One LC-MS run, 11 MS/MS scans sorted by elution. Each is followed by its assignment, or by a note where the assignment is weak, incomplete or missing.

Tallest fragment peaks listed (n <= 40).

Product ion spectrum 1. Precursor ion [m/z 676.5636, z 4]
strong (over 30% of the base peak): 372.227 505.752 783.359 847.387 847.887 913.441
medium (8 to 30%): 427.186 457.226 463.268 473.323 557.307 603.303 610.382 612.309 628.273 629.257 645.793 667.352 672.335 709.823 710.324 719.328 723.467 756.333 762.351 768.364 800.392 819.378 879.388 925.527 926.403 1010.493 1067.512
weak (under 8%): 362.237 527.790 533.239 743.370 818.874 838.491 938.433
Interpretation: GAP(+15.99)GDRGEP(+15.99)GPP(+15.99)GPAGFAGPP(+15.99)GADGQPGAK (outside chance, 35%)
Peaks accounted for:
372.227,y4
457.226,y10++
505.752,y11++
557.307,y6
628.273,internal P(+15.99)GDRGE
645.793,b14++
672.335,y7
709.823,b16++
710.324,b16++ M+1
743.370,y8
756.333,b8
783.359,b17++
800.392,y9
818.874,b18++
819.378,b18++ M+1
847.387,b19++
847.887,b19++ M+1
913.441,y10
926.403,b10
1010.493,y11
1067.512,y12

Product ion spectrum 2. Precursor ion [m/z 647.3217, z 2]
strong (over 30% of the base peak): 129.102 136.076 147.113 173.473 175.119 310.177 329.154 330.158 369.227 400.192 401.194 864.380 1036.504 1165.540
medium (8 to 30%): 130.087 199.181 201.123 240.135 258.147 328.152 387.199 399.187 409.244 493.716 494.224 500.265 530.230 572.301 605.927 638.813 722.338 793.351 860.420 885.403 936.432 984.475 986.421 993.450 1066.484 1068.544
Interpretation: KESYS(+27.99)VYVYK (uncertain, 50%) or KES(+27.99)YSVYVYK (outside chance, 35%)
Peaks accounted for (best match):
129.102,y1-H2O
130.087,y1-NH3
136.076,imm(Y)
147.113,y1
240.135,b2-H2O
258.147,b2
310.177,y2
328.152,b3-NH3
409.244,y3
572.301,y4
638.813,prec-NH3++
722.338,b6
885.403,b7
984.475,b8
1036.504,y8
1165.540,y9

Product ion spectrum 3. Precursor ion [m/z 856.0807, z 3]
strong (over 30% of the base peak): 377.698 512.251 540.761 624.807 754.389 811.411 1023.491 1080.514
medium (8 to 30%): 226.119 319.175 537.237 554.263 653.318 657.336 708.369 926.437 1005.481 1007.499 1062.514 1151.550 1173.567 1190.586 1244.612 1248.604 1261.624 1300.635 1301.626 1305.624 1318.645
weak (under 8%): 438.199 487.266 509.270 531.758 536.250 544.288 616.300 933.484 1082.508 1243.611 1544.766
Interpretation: no confident match

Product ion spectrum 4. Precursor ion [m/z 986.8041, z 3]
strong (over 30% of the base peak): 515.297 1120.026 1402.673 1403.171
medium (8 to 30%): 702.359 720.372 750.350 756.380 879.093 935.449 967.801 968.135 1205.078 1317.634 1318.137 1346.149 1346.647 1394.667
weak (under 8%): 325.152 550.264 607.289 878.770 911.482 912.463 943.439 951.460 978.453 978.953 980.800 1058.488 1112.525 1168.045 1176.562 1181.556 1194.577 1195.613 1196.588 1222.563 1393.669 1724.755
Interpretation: GPP(+15.99)GPQGLP(+15.99)GLAGAAGEP(+15.99)GRDGNP(+15.99)GSDGLP(+15.99)GR (uncertain, 40%)
Peaks accounted for:
325.152,b4
515.297,y5
550.264,b6
607.289,b7
702.359,b8-H2O
720.372,b8
750.350,y15++
935.449,y30+++
967.801,y31+++
968.135,y31+++ M+1
978.453,y21++
978.953,y21++ M+1
980.800,prec-H2O+++
1058.488,y11
1112.525,b25-H2O++
1120.026,y24++
1168.045,y25-NH3++
1176.562,y25++
1205.078,y26++
1222.563,b27++
1317.634,y28++
1318.137,y28++ M+1
1346.149,y29++
1346.647,y29++ M+1
1393.669,y30-H2O++
1402.673,y30++
1403.171,y30++ M+1

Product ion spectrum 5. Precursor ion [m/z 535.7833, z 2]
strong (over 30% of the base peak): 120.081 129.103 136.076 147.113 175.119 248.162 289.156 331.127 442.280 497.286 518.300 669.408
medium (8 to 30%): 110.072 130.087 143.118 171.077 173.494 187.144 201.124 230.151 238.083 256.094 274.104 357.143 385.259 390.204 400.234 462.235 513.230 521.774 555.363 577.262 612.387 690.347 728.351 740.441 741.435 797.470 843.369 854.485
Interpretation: (+27.99)-TSGGAGGLGPLR (probable, 85%)
PTMs: formylation on the N-terminus
Molecular formula: C44H75N15O16
Theoretical neutral mass: 1069.5516 Da
Precursor mass error: +0.4 ppm
Peaks accounted for:
175.119,y1
256.094,b3-H2O
274.104,b3
331.127,b4
385.259,y3
442.280,y4
555.363,y5
612.387,y6
669.408,y7
740.441,y8
797.470,y9
854.485,y10

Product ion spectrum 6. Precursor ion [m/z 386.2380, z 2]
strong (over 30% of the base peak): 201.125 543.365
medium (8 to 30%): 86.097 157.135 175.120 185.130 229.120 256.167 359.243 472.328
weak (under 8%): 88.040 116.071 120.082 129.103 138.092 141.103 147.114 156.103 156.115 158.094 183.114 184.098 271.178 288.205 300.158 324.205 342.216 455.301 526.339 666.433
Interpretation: DLALAIR (probable, 85%)
PTMs: none
Molecular formula: C34H62N10O10
Theoretical neutral mass: 770.4650 Da
Precursor mass error: -4.6 ppm
Peaks accounted for:
86.097,imm(L/I)
88.040,a1
157.135,internal LA-CO
158.094,y1-NH3
175.120,y1
185.130,internal LA
201.125,a2
229.120,b2
256.167,internal ALA
271.178,y2-NH3
288.205,y2
300.158,b3
342.216,y3-NH3
359.243,y3
455.301,y4-NH3
472.328,y4
526.339,y5-NH3
543.365,y5

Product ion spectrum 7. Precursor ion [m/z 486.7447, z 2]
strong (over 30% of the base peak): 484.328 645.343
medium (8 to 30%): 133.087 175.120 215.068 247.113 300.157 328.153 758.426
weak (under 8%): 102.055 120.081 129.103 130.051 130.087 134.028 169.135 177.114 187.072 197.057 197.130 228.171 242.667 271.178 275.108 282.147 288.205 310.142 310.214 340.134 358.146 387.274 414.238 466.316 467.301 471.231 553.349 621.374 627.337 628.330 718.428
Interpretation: (+27.99)-GELC(+58.01)PVLR (probable, 90%)
PTMs: formylation on the N-terminus and carboxymethylation on C4
Molecular formula: C41H69N11O14S
Theoretical neutral mass: 971.4746 Da
Precursor mass error: +0.2 ppm
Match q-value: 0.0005
Taxon: Sus scrofa
Peaks accounted for:
102.055,imm(E)
169.135,internal PV-CO
175.120,y1
187.072,a2
197.057,b2-H2O
197.130,internal PV
215.068,b2
242.667,y4++
247.113,internal LC(+58.01)-CO
271.178,y2-NH3
275.108,internal LC(+58.01)
288.205,y2
300.157,a3
310.142,b3-H2O
310.214,internal PVL
328.153,b3
358.146,internal C(+58.01)PV
387.274,y3
466.316,y4-H2O
467.301,y4-NH3
471.231,internal LC(+58.01)PV
484.328,y4
645.343,y5
758.426,y6

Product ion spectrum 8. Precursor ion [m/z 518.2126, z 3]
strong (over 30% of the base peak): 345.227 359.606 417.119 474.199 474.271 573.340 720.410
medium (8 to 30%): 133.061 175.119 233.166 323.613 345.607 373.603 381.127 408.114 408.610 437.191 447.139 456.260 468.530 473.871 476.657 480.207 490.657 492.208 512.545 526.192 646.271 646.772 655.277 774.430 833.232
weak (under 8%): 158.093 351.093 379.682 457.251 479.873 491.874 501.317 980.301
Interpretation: DQGSYEDFVEGLR and a calcium ion in place of two protons (+37.947 Da), position not fixed by the fragments (probable, 90%)
Peaks accounted for:
158.093,y1-NH3
175.119,y1
345.227,y3
456.260,y4-H2O
474.271,y4
479.873,y12+++
480.207,y12+++ M+1
512.545,prec-NH3+++
573.340,y5
646.271,y11-H2O++
646.772,y11-H2O++ M+1
655.277,y11++
720.410,y6
833.232,b7
980.301,b8

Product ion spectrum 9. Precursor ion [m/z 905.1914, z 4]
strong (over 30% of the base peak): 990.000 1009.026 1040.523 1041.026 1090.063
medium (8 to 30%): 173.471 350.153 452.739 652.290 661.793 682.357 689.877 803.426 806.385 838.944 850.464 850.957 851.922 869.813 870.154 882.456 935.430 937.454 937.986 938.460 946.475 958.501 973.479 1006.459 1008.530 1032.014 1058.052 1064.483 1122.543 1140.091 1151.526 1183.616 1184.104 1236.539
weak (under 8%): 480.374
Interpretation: YWSQQIEESTSVVTSQSAEIGAAEM(+15.99)TLTELRR picked at isotope +1 (probable, 90%)
PTMs: oxidation on M25
Molecular formula: C153H246N42O57S
Theoretical neutral mass: 3615.7363 Da
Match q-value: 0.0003
Taxon: Sus scrofa
Peaks accounted for:
350.153,b2
682.357,y12++
803.426,y14++
806.385,b6
838.944,y15++
882.456,y16++
935.430,b7
937.986,y17-NH3++
946.475,y17++
990.000,y18++
1008.530,y19-CH4SO++
1009.026,y19-CH4SO++ M+1
1032.014,y19-NH3++
1040.523,y19++
1041.026,y19++ M+1
1064.483,b8
1090.063,y20++

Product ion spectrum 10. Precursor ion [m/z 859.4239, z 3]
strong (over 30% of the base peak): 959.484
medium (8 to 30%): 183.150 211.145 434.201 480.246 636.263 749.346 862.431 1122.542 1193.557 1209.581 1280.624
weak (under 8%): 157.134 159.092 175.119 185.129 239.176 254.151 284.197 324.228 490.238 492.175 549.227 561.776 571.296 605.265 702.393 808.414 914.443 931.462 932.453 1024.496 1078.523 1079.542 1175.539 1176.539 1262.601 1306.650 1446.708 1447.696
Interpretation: ALVSSMLDTFDIASYPLISDSGDR picked at isotope +3 (secure, 99%)
PTMs: none
Molecular formula: C112H177N27O40S
Theoretical neutral mass: 2572.2367 Da
Peaks accounted for:
157.134,a2
175.119,y1
183.150,internal PL-CO
185.129,b2
211.145,internal PL
284.197,b3
324.228,internal PLI
434.201,y4
480.246,y9++
549.227,y5
561.776,y10++
571.296,b6-H2O
636.263,y6
702.393,b7
749.346,y7
862.431,y8
959.484,y9
1122.542,y10
1209.581,y11
1262.601,y12-H2O
1280.624,y12

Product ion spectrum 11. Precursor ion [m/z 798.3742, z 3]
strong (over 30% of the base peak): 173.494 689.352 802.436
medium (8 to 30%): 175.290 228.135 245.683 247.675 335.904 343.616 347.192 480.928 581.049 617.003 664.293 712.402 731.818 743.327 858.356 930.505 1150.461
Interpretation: M(+15.99)TLEEQEQTQVEQDQVLEAK picked at isotope +1 (outside chance, 15%) or M(+15.99)TLEEQEQTQ(+0.98)VEQDQVLEAK (outside chance, 15%) or M(+15.99)TLEEQ(+0.98)EQTQVEQDQVLEAK (outside chance, 10%) or M(+15.99)TLEEQEQ(+0.98)TQVEQDQVLEAK (outside chance, 10%)
Peaks accounted for (best match):
347.192,y3
802.436,y7
930.505,y8

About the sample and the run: The biological source of the sample is Sus scrofa. Proteolysis was carried out with trypsin. Note that the instrument was Orbitrap Fusion.